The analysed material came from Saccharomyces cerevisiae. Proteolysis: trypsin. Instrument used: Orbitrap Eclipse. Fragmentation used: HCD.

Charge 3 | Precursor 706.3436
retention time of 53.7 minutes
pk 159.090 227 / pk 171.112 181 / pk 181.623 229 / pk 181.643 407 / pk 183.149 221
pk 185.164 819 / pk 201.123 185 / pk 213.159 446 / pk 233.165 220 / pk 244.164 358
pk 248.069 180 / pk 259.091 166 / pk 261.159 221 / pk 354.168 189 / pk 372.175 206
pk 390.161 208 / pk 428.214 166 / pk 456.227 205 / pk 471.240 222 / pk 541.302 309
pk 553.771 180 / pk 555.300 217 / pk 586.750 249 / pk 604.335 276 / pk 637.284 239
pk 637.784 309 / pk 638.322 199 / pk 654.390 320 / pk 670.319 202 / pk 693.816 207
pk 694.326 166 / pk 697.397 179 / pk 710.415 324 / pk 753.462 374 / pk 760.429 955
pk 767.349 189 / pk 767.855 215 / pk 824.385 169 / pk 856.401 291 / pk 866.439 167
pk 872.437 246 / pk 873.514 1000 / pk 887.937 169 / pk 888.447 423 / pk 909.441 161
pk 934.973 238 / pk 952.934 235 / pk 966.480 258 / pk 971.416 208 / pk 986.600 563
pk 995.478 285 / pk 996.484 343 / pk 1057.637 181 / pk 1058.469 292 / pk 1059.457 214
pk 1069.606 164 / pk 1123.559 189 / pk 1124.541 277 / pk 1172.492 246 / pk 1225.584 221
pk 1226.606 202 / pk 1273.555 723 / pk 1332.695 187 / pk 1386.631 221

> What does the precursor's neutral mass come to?
M = (m/z − 1.00728) × 3 = 2116.009 Da.

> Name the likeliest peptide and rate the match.
LVEELFITNSDWDVHGSR
Chance of being right: 99%
Other candidates: none

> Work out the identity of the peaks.
ion	m/z
immonium W	159.090
a2	185.164
b2	213.159
int EEL	372.175
y4	456.227
b4	471.240
y5	555.300
y10++	586.750
y11++	637.284
y11++ M+1	637.784
y6	670.319
y12++	693.816
y13++	767.349
y13++ M+1	767.855
y7	856.401
y16++	952.934
y8	971.416
y9	1058.469
y10	1172.492
y11	1273.555
y12	1386.631

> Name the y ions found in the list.
y4, y5, y6, y7, y8, y9, y10, y11, y12, y13 and y16.